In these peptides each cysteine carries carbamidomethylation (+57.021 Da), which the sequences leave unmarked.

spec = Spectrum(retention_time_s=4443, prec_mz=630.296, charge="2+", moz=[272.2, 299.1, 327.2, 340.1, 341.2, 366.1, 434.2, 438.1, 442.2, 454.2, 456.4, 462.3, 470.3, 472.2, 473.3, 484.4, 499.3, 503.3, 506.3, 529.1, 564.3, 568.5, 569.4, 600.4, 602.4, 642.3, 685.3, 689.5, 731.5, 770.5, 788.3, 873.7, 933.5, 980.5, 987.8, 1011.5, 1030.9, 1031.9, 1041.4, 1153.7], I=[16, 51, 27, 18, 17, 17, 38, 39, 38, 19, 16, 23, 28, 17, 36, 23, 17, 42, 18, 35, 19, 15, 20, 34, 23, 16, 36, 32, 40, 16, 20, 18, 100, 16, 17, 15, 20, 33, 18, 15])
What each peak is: 933.5 y9+, 299.1 a2+, 731.5 y7+, 442.2 b3+, 529.1 b4+, 327.2 b2+, 980.5 b9-H2O+, 642.3 b5+
Best match: YYDSLPTTGDK - 0.90
Mods: none; Elemental formula: C56H82N12O21; Calculated mass: 1258.5717 Da; Intensity explained: 30%; Bond coverage: 4 of 10; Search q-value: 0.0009; Measured neutral mass: 1258.577 Da

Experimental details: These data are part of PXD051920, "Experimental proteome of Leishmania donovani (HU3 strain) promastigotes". Sample organism: Leishmania donovani. Conditions of this sample: strain: HU3; material: promastigote cells; time: mid-logarithmic growth phase; medium: RPMI with 10% fetal bovine serum and hemin. Proteolytic enzyme: trypsin. Instrument: LTQ Orbitrap Velos. MS2 resolution: low (0.5 m/z tolerance).